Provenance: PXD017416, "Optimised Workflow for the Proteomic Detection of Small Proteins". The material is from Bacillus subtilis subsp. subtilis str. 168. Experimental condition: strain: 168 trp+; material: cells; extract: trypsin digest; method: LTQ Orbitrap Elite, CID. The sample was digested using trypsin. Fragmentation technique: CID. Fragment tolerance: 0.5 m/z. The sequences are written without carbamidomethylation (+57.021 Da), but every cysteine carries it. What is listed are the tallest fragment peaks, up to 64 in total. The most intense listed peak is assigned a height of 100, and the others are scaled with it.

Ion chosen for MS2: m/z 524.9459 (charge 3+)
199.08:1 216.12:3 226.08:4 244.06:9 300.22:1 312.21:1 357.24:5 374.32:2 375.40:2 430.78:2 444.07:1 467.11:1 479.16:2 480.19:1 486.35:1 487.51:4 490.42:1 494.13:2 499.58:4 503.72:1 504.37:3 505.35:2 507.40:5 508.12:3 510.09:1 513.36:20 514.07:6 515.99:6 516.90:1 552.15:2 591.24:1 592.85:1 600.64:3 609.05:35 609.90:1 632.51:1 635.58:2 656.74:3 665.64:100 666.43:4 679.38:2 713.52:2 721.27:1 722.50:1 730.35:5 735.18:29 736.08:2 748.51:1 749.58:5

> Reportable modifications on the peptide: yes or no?
No, nothing to report.

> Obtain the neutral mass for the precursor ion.
Take the m/z, subtract 1.00728, multiply what remains by 3, and you get 1571.816 Da.

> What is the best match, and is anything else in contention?
NEINEILDKELSR, probability 0.99

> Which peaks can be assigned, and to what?
216.12 → a2
374.32 → y6++
504.37 → y4
552.15 → y9++
609.05 → y10++
665.64 → y11++
713.52 → b6